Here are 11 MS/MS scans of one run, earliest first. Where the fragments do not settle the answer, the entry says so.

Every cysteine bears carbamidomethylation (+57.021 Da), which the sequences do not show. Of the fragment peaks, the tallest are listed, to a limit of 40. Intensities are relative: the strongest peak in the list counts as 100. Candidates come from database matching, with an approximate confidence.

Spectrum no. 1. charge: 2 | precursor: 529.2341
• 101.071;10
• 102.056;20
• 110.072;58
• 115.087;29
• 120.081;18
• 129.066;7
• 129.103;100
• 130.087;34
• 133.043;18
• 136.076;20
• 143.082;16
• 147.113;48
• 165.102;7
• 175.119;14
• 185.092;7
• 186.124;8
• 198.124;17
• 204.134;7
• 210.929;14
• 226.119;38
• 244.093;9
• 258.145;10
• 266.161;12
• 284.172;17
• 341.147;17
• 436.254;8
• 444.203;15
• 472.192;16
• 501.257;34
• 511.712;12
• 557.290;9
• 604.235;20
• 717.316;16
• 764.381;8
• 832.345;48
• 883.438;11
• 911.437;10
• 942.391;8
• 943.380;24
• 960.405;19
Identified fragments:
147.11 → y1
284.17 → y2
444.20 → y3
604.24 → y4
717.32 → y5
832.35 → y6
960.41 → y7
226.12 → b2
341.15 → b3
129.10 → y1-H2O
130.09 → y1-NH3
266.16 → y2-H2O
942.39 → y7-H2O
943.38 → y7-NH3
472.19 → y7-NH3++
198.12 → a2
244.09 → QD internal
101.07 → imm(Q)
110.07 → imm(H)
133.04 → imm(C(cam))
Assignment: PQDLCCHK
Confidence: near certain

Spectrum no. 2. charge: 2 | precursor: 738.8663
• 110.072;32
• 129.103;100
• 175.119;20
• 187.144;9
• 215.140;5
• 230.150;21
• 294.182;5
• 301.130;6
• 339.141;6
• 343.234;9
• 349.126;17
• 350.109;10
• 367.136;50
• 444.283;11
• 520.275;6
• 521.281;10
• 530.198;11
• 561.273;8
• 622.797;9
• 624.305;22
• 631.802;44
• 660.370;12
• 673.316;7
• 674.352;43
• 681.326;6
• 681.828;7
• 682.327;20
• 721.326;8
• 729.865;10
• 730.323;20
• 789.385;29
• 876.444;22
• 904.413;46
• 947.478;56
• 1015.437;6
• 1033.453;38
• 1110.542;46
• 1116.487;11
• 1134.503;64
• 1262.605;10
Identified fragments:
175.12 → y1
561.27 → y5
674.35 → y6
789.39 → y7
904.41 → y8
1033.45 → y9
1134.50 → y10
1262.61 → y11
631.80 → y11++
682.33 → y12++
215.14 → b2
343.23 → b3
444.28 → b4
1015.44 → y9-H2O
1116.49 → y10-H2O
622.80 → y11-H2O++
673.32 → y12-H2O++
187.14 → a2
729.87 → parent-H2O++
230.15 → TK internal
Assignment: LTKTEN(deam)DLSNANR
Confidence: near certain

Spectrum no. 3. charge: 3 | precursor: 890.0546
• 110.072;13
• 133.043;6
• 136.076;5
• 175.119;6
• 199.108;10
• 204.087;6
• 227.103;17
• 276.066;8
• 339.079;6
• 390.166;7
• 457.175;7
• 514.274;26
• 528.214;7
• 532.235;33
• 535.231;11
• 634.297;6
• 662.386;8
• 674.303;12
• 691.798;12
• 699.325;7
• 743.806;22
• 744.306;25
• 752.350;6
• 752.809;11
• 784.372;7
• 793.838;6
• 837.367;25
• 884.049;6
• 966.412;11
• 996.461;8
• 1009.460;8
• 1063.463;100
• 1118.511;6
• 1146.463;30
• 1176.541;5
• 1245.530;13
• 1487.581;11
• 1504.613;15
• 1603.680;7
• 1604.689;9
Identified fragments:
175.12 → y1
514.27 → y5
674.30 → y6
837.37 → y7
966.41 → y8
1063.46 → y9
532.24 → y9++
1504.61 → b13
752.81 → b13++
1603.68 → b14
699.33 → b6-NH3
996.46 → b9-NH3
1487.58 → b13-NH3
743.81 → b13-H2O++
744.31 → b13-NH3++
793.84 → b14-NH3++
199.11 → PE-CO internal
227.10 → PE internal
276.07 → DC internal
390.17 → PEY internal
133.04 → imm(C(cam))
136.08 → imm(Y)
1604.69 → b14 13C
Assignment: QGTLCRPAETDCDVPEYCPGNAR as its M+2 isotope
Confidence: very likely

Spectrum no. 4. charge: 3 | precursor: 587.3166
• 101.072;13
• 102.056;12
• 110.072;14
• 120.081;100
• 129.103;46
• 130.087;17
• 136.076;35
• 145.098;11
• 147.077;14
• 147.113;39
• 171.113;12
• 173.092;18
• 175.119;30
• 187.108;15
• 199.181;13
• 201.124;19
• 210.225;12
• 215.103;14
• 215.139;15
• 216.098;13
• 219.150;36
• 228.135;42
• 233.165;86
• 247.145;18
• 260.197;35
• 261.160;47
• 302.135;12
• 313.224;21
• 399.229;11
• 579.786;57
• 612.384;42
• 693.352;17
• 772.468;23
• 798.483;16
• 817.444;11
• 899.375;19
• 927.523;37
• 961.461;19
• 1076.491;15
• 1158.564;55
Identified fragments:
147.11 → y1
260.20 → y2
817.44 → y7
1158.56 → y10
579.79 → y10++
693.35 → y13++
261.16 → b2
129.10 → y1-H2O
130.09 → y1-NH3
233.17 → a2
171.11 → IG internal
228.14 → IGG internal
101.07 → imm(Q)
102.06 → imm(E)
120.08 → imm(F)
Assignment: IFIGGLPEDAKQDDIK as its M+1 isotope
Confidence: very likely

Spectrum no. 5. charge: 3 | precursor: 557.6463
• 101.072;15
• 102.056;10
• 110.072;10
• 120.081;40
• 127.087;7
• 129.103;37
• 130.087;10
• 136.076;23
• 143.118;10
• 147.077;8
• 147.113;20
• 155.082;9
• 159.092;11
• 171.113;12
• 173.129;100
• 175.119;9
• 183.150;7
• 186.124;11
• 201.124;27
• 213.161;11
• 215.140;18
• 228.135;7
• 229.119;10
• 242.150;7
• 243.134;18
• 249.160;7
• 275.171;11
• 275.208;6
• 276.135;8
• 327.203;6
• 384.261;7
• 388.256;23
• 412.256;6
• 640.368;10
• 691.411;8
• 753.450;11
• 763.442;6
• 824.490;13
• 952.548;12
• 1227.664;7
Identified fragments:
147.11 → y1
275.21 → y2
640.37 → y5
753.45 → y6
824.49 → y7
952.55 → y8
201.12 → b2
129.10 → y1-H2O
130.09 → y1-NH3
173.13 → a2
215.14 → LT internal
243.13 → LE internal
276.14 → FQ internal
101.07 → imm(Q)
102.06 → imm(E)
120.08 → imm(F)
136.08 → imm(Y)
Assignment: SLLEFQQALTTYKK as its M+1 isotope
Confidence: near certain

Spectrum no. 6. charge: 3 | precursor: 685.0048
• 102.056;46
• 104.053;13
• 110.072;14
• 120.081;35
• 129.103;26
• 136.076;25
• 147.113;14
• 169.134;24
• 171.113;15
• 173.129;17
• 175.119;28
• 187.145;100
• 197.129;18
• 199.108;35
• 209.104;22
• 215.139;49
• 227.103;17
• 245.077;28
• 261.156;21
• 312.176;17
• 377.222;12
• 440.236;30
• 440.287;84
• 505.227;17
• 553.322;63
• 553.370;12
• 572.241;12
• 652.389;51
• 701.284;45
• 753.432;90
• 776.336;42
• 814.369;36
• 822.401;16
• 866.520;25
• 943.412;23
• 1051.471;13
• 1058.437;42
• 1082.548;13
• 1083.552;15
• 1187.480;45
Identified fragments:
175.12 → y1
312.18 → y2
440.24 → y3
553.32 → y4
652.39 → y5
753.43 → y6
377.22 → y6++
866.52 → y7
572.24 → b4
701.28 → b5
814.37 → b6
943.41 → b7
1058.44 → b8
1187.48 → b9
187.15 → LT-CO internal
197.13 → LT-H2O internal
215.14 → LT internal
245.08 → ED internal
102.06 → imm(E)
110.07 → imm(H)
Assignment: (carb)-ERNEELEDELTVLQHR
Confidence: toss-up

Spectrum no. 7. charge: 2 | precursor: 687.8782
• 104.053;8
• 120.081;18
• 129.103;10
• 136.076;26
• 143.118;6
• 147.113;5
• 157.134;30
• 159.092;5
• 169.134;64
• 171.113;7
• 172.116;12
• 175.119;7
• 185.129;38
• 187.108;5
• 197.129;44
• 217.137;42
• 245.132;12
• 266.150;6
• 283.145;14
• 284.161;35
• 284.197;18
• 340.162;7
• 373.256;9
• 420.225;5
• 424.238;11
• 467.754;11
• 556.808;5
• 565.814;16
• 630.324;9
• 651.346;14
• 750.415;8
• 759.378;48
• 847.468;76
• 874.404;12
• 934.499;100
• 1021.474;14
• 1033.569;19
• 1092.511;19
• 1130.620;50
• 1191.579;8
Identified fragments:
175.12 → y1
373.26 → y3
651.35 → y5
750.42 → y6
847.47 → y7
424.24 → y7++
934.50 → y8
467.75 → y8++
1033.57 → y9
1130.62 → y10
565.81 → y10++
245.13 → b2
556.81 → y10-H2O++
217.14 → a2
169.13 → PV-CO internal
187.11 → VS internal
197.13 → PV internal
266.15 → PVS-H2O internal
284.16 → PVS internal
104.05 → imm(M)
136.08 → imm(Y)
Assignment: MLPVSPVYN(deam)VVR
Confidence: near certain

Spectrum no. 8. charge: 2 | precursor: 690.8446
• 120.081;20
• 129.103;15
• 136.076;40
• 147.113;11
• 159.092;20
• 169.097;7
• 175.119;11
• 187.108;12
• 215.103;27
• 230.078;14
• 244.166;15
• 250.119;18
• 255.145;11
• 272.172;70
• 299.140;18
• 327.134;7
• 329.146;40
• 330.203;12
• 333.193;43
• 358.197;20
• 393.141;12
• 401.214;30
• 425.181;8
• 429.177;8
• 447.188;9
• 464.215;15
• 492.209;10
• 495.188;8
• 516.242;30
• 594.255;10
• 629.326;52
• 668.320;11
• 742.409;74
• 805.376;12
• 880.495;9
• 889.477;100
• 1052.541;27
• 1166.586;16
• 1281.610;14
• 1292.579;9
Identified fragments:
175.12 → y1
272.17 → y2
401.21 → y3
516.24 → y4
629.33 → y5
742.41 → y6
889.48 → y7
1052.54 → y8
1166.59 → y9
1281.61 → y10
215.10 → b2
329.15 → b3
492.21 → b4
255.15 → y2-NH3
187.11 → a2
464.22 → a4
230.08 → DN internal
393.14 → DNY internal
425.18 → NYF internal
120.08 → imm(F)
136.08 → imm(Y)
Assignment: VDNYFLLDEPR
Confidence: near certain

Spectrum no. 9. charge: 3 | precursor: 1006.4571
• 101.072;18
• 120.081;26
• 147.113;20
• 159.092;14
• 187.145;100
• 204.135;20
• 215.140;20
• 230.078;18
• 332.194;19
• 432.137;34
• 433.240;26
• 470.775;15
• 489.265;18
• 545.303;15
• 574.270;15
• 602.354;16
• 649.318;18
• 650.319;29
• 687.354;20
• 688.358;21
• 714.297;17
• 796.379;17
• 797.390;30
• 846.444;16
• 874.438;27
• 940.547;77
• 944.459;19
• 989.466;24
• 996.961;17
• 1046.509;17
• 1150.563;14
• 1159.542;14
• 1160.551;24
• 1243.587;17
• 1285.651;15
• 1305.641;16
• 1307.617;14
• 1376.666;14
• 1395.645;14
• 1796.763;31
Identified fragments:
147.11 → y1
489.27 → y4
602.35 → y5
940.55 → y8
470.78 → y8++
1285.65 → y11
1243.59 → y20++
432.14 → b4
101.07 → imm(Q)
120.08 → imm(F)
159.09 → imm(W)
Assignment: SDNDVWEFHNPN(deam)FQCGQPQLLENVK as its M+1 isotope
Confidence: toss-up
Not ruled out: SDNDVWEFHN(deam)PNFQCGQPQLLENVK as its M+1 isotope (toss-up); SDNDVWEFHNPNFQ(deam)CGQPQLLENVK as its M+1 isotope (long shot)

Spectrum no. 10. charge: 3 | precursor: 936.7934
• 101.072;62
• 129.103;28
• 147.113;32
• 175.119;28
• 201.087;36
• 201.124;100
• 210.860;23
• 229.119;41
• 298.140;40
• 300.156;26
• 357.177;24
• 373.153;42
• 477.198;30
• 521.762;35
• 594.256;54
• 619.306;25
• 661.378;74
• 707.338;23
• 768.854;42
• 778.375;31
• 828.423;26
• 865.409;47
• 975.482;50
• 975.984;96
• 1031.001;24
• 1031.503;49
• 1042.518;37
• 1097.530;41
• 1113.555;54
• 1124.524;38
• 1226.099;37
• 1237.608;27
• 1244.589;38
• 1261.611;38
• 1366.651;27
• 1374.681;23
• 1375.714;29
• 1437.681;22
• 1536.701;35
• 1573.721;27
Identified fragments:
175.12 → y1
661.38 → y5
1261.61 → y10
975.48 → y16++
229.12 → b2
357.18 → b3
1244.59 → y10-NH3
1031.00 → y17-NH3++
201.12 → a2
477.20 → PSYE internal
101.07 → imm(Q)
975.98 → y16++ 13C
1031.50 → y17-NH3++ 13C
Assignment: DLQGTVDQPSYEVINDELEPFNKR as its M+2 isotope
Confidence: likely
Not ruled out: DLQGTVDQ(deam)PSYEVINDELEPFNKR as its M+1 isotope (long shot)

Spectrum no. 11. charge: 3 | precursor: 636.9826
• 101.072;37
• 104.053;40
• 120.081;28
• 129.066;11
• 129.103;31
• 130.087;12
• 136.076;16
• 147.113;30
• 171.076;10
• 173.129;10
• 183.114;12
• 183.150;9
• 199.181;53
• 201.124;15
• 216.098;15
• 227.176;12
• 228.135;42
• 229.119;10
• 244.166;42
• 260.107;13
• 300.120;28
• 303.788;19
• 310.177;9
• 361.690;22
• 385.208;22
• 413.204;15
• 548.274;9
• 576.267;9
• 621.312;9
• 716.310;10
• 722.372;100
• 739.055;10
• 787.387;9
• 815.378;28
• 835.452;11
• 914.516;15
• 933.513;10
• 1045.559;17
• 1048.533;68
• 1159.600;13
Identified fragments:
147.11 → y1
310.18 → y2
722.37 → y6
361.69 → y6++
835.45 → y7
229.12 → b2
385.21 → b4
716.31 → b7
815.38 → b8
129.10 → y1-H2O
130.09 → y1-NH3
201.12 → a2
787.39 → a8
300.12 → PSD internal
413.20 → IPSD internal
576.27 → PSDIY internal
101.07 → imm(Q)
104.05 → imm(M)
136.08 → imm(Y)
Assignment: LN(deam)GVSDEVMQIPSDIYK
Confidence: likely

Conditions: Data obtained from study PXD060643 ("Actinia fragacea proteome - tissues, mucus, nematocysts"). Source species: Actinia fragacea. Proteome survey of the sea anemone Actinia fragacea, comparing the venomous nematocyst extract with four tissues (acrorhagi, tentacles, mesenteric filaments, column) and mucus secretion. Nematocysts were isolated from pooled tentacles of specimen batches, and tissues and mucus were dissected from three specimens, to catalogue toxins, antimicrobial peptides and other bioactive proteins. Conditions of this sample: extract: SDT buffer protein extract, trypsin digest. Cleaved with trypsin. MS/MS on Q Exactive HF, fragmentation by HCD.